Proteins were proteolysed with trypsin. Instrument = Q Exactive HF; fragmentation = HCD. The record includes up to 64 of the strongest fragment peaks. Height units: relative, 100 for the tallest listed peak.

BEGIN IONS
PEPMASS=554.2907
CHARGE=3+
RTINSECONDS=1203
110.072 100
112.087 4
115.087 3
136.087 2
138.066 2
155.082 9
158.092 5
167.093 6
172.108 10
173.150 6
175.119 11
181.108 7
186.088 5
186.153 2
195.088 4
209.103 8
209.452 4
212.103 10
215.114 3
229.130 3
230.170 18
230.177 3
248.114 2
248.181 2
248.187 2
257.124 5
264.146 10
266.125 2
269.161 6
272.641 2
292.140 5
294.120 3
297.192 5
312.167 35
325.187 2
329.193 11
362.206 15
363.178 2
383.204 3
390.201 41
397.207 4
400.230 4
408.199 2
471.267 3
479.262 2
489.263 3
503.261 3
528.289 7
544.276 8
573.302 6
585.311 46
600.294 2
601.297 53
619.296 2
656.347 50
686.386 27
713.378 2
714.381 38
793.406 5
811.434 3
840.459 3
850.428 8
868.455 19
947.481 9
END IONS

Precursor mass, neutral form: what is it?
Multiplying (m/z − 1.00728) by 3 gives a neutral mass of 1659.850 Da.

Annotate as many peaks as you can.
mz,ion
175.119,y1 +R
329.193,y3 +PG
400.230,y4 +A
471.267,y5 +A
528.289,y6 +G
585.311,y7 +G
656.347,y8 +A
793.406,y9 +H
397.207,y9++
850.428,y10 +G
947.481,y11 +P
390.201,b1 +(+229.16)-C(+57.02)
544.276,b3 +PG
601.297,b4 +G
714.381,b5 +L
811.434,b6 +P
868.455,b7 +G
503.261,b8++ +H
158.092,y1-NH3
215.114,y2-NH3
312.167,y3-NH3
383.204,y4-NH3
362.206,a1
573.302,a4
686.386,a5
840.459,a7
155.082,internal PG
167.093,internal GH-CO
181.108,internal HA-CO
186.088,internal AGG
195.088,internal GH
209.103,internal HA
212.103,internal PGG
257.124,internal AGGA
266.125,internal GHA
292.140,internal PGH
325.187,internal PGGL
363.178,internal PGHA
479.262,internal PGGLPG
110.072,imm. H
112.087,imm. R-NH3
230.170,intact tag

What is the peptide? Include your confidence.
1) (+229.16)-C(+57.02)PGGLPGHAGGAAPGR (0.99)

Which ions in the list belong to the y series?
y1, y3, y4, y5, y6, y7, y8, y9, y10 and y11.